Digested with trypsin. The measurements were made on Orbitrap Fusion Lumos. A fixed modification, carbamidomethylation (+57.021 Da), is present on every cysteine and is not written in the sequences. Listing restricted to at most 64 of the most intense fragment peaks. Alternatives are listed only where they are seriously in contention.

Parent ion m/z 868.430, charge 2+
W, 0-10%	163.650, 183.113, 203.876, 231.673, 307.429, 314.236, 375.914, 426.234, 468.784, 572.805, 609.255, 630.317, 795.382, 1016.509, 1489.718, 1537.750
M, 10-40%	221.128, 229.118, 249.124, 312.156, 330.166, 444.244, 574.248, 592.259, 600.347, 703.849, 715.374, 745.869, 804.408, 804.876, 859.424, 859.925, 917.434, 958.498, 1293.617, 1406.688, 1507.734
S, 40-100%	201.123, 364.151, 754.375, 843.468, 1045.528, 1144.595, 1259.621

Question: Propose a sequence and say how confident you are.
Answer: EVTFDVSDKDRPAEK
P(correct): 99%

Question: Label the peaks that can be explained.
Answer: 444.244 is y4, 600.347 is y5, 715.374 is y6, 843.468 is y7, 958.498 is y8, 1045.528 is y9, 1144.595 is y10, 572.805 is y10²⁺, 1259.621 is y11, 630.317 is y11²⁺, 1406.688 is y12, 703.849 is y12²⁺, 1507.734 is y13, 754.375 is y13²⁺, 229.118 is b2, 330.166 is b3, 592.259 is b5, 795.382 is b14²⁺, 426.234 is y4-H2O, 1489.718 is y13-H2O, 312.156 is b3-H2O, 574.248 is b5-H2O, 201.123 is a2, 859.424 is p-H2O²⁺, 859.925 is p-NH3²⁺, 221.128 is TF-CO internal, 249.124 is TF internal, 364.151 is TFD internal

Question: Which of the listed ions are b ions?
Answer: b2, b3, b5 and b14.

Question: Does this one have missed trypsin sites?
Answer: Yes: after K9 (1 in all).

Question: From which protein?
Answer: Uncharacterized protein (Fjoh_0601, A5FMD1), residues 575 to 589.

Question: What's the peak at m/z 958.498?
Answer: The m/z 958.498 peak is y8, meaning the last 8 residues (DKDRPAEK), charge 1+.